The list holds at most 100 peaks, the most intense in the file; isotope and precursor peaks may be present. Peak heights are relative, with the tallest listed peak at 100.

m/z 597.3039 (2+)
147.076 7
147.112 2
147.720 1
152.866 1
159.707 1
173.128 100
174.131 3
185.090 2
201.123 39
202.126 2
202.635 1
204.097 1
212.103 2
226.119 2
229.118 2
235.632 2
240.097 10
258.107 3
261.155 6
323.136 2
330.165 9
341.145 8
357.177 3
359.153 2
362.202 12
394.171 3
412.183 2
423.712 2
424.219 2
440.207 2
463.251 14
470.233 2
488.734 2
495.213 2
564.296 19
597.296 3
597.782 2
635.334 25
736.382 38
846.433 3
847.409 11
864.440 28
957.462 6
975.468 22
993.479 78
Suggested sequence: TVEQTATTTNK
How sure: very high
Alternatives: none
Modified residues: none
Molecular formula: C48H84N14O21
Intensity explained: 91%
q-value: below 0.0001
Source protein: U2 small nuclear ribonucleoprotein B'' (SNRPB2, P08579)
Position in protein: 112-122
Taxon: Homo sapiens
Peak labels:
a2: 173.128
y9: 993.479
b2: 201.123
y7: 736.382
y8: 864.440
y6: 635.334
y9-H2O: 975.468
y5: 564.296
y4: 463.251
y3: 362.202
y8-NH3: 847.409
internal EQ-H2O: 240.097
b3: 330.165
internal EQT-H2O: 341.145
y2: 261.155
a2 isotope: 174.131
internal EQ: 258.107
y8-H2O: 846.433
internal VEQ: 357.177
internal VE: 229.118
y9-NH3++: 488.734
y1: 147.112
b2 isotope: 202.126
internal EQT: 359.153
b4-H2O: 440.207

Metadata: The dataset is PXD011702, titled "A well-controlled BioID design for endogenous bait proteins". This one is from Homo sapiens. Conditions of this sample: strain: HCT116; material: cells; treatment: doxorubicin and biotin; dose: doxorubicin 1 µM; biotin 50 µM; time: 24 h; medium: McCoy's 5A with dialyzed FBS; extract: streptavidin enrichment of biotinylated proteins. Digest: trypsin. What were the spectra measured on? Q Exactive. Where isotope peaks gave a fragment's charge, it was converted to its singly charged m/z.